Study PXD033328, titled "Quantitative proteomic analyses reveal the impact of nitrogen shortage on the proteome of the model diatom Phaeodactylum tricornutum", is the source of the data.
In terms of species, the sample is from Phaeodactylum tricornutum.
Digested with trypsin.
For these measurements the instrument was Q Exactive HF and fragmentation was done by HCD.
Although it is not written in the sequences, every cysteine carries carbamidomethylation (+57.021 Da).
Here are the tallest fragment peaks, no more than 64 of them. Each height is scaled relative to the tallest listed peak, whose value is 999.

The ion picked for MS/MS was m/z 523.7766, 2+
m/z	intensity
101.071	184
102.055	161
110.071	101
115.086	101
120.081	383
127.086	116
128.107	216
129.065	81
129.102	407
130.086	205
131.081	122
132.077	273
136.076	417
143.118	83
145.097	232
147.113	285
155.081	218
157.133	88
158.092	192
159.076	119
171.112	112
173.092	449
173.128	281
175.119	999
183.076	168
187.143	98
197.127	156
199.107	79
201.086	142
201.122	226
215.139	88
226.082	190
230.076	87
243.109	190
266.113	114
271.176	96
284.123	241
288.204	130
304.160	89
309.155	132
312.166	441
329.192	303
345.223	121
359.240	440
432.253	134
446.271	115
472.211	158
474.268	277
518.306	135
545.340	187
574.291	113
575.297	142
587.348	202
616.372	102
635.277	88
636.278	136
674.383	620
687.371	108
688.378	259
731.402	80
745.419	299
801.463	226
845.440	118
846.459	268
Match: EATASIDAIR, probability 99%
Molecular formula: C43H75N13O17; Theoretical neutral mass: 1045.5404 Da; Bonds covered: 8 of 9; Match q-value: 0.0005; Species: Phaeodactylum tricornutum; Order taken from the database: E1-A2
Identified fragments: 175.12 y1, 674.38 y6, 173.09 a2, 359.24 y3, 745.42 y7, 474.27 y4, 846.46 y8, 284.12 b3-H2O, 587.35 y5, 158.09 y1-NH3, 183.08 b2-H2O, 102.06 a1, 201.09 b2, 288.20 y2, 271.18 y2-NH3